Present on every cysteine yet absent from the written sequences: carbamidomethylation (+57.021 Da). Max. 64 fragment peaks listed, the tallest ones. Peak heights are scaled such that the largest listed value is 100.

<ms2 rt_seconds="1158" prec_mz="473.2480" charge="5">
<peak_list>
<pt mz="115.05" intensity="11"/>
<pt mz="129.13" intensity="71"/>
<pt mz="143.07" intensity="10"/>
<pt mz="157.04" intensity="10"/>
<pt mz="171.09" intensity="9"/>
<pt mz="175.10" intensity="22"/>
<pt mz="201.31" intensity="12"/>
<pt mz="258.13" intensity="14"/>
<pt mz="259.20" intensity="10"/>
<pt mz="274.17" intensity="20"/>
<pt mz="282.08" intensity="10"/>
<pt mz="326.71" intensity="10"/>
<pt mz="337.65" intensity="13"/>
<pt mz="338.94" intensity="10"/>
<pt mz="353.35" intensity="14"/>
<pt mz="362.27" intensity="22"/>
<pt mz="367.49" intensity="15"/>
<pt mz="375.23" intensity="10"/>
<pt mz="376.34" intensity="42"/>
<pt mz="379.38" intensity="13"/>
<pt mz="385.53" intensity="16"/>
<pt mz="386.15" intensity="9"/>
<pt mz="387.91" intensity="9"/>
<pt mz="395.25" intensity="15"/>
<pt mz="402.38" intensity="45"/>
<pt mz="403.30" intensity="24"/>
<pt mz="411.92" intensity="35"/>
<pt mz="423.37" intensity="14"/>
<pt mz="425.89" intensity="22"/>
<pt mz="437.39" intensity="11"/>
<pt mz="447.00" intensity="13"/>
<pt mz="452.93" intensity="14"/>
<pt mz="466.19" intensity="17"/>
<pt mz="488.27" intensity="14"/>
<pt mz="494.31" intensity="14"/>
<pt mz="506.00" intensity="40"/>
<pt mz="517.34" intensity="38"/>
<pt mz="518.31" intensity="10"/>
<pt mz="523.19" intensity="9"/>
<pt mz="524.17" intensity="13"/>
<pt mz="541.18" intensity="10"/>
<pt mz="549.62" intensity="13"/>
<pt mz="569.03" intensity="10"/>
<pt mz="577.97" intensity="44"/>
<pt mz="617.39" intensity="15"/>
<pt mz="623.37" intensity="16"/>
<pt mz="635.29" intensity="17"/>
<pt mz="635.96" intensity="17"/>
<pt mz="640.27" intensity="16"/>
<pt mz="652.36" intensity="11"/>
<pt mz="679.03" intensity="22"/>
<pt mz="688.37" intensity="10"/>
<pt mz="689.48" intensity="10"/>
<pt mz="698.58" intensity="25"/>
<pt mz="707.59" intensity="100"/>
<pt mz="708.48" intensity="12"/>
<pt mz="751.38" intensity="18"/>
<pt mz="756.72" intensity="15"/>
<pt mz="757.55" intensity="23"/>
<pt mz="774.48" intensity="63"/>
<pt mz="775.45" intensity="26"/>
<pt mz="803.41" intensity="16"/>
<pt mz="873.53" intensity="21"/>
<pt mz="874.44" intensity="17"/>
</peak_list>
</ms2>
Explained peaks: 707.59: y14++; 774.48: y7+; 402.38: y3+; 577.97: y11++; 376.34: b6++; 506.00: y9++; 517.34: y4+; 775.45: y7+ M+1; 425.89: b7++; 175.10: y1+; 679.03: y13++; 873.53: y8+; 274.17: y2+; 751.38: b6+; 635.29: y12++; 494.31: b4+; 437.39: y8++; 518.31: y4+ M+1; 387.91: y7++
Best hit: VKEHQEVVGSDGSHVGTVDKVR - high
Modifications: none
Chemical formula: C99H164N32O35
Theoretical neutral mass: 2361.2037 Da
Mass error: -0.0 ppm
Neutral mass: 2361.204 Da
Stretches of unproven order: V1-H4, Q5-E6, G12-S13, G16-V18

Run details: The study covers Rhizobium sp. Leaf68 and Sphingomonas sp. Leaf257. Cell pellets lysed in urea with sonication, reduced, alkylated, trypsin digested, C18 desalted; analysed by nanoUPLC on Orbitrap Fusion Tribrid, 3% ACN/0.1% FA resolubilization. Protease: trypsin. Spectra were recorded on Orbitrap Fusion using HCD fragmentation. Fragment m/z values are accurate only to about 0.5.